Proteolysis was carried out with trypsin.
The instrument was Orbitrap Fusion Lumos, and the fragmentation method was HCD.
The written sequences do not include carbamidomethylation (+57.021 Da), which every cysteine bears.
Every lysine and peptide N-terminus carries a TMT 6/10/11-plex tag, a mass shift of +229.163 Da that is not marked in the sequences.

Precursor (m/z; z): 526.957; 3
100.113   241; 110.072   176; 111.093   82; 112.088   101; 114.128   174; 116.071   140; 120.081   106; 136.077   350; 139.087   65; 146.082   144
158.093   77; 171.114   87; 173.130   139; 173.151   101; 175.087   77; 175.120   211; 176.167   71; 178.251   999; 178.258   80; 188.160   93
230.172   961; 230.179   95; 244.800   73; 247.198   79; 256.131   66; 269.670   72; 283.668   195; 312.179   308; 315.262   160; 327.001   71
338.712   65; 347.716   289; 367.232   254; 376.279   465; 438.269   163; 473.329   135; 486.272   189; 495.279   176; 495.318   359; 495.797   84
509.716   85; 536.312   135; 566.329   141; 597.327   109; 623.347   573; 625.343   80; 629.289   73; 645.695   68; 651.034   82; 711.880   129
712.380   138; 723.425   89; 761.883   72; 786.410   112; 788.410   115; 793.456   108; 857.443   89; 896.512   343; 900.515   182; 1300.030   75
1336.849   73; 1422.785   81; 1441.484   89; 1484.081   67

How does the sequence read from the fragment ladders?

Charge 3+ and m/z 526.957 put the neutral mass of the precursor at 1577.849 Da.

y ladder, read from the C-terminal end, beginning with water plus a proton (19.018):
y1 376.279: +357.261 = K(+229.16)
y2 536.312: +160.033 = C(+57.02)
y4 786.410: +250.098 = a gap consistent with S + Y
y5 857.443: +71.033 = A
From the end of the y ladder to the whole peptide (MH+): 721.41 = an unread stretch

For the b series, read from the N-terminus and start from a proton (1.007):
b1 367.232: +366.225 = H with the terminal +229.16
b2 438.269: +71.037 = A
b3 566.329: +128.060 = Q
b4 623.347: +57.018 = G
b6 793.456: +170.109 = a gap consistent with A + V, or G + L/I

The complement of y 857.443 lies 99.07 from b 623.347: V

Sequence with mass gaps: HAQGVA<250.098>CK.

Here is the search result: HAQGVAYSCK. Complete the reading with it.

YS weighs 250.095, for the gap of 250.098.
Total: 1577.839 Da calculated, 1577.849 Da from the precursor.

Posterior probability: 0.99
Peak labels: 376.279 is y1 +K | 536.312 is y2 +C | 786.410 is y4 +YS | 857.443 is y5 +A | 367.232 is b1 +H | 438.269 is b2 +A | 566.329 is b3 +Q | 283.668 is b3++ | 623.347 is b4 +G | 312.179 is b4++ | 793.456 is b6 +VA | 110.072 is H immonium | 136.077 is Y immonium | 230.172 is cleaved tag